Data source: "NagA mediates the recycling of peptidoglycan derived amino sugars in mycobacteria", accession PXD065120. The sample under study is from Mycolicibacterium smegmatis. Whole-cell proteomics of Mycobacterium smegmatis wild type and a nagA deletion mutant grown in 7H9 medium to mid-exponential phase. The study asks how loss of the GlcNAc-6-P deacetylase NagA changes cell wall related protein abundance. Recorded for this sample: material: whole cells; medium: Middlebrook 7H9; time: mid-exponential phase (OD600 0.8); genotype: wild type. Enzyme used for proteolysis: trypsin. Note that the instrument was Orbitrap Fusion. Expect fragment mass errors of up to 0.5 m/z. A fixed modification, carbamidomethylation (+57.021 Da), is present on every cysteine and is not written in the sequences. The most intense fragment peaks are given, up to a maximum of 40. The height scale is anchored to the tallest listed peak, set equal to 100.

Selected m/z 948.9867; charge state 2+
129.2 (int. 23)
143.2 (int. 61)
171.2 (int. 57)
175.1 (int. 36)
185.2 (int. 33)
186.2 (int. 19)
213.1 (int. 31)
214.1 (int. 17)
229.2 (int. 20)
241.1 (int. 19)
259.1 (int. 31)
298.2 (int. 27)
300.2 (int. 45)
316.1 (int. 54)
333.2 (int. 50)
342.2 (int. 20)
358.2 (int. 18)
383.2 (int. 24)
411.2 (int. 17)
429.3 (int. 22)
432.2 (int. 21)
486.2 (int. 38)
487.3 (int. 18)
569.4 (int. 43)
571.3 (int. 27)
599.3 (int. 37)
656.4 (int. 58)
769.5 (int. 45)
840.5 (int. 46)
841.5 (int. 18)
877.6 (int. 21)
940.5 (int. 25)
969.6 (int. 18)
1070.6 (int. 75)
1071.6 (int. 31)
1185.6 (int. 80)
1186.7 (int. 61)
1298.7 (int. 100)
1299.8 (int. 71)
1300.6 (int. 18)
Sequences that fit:
1. AVEEGILDTEALSHVGTR (0.99)
Molecular formula: C80H133N23O30; Precursor mass error: -0.0 ppm; Explained intensity: 75%; Bonds covered: 15 of 17; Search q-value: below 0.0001; Organism: Mycolicibacterium smegmatis; Precursor neutral mass: 1895.959 Da; Order taken from the database: A1-V2, G16-T17
Matched peaks:
ion	m/z
y1	175.1
y3	333.2
y4	432.2
y5	569.4
y6	656.4
y7	769.5
y8	840.5
y9	969.6
y10	1070.6
y11	1185.6
y12	1298.7
b2	171.2
b3	300.2
b4	429.3
b5	486.2
b6	599.3
y3-17	316.1
b4-18	411.2
a2	143.2
a6	571.3
y8 iso1	841.5
y10 iso1	1071.6
y11 iso1	1186.7
y12 iso1	1299.8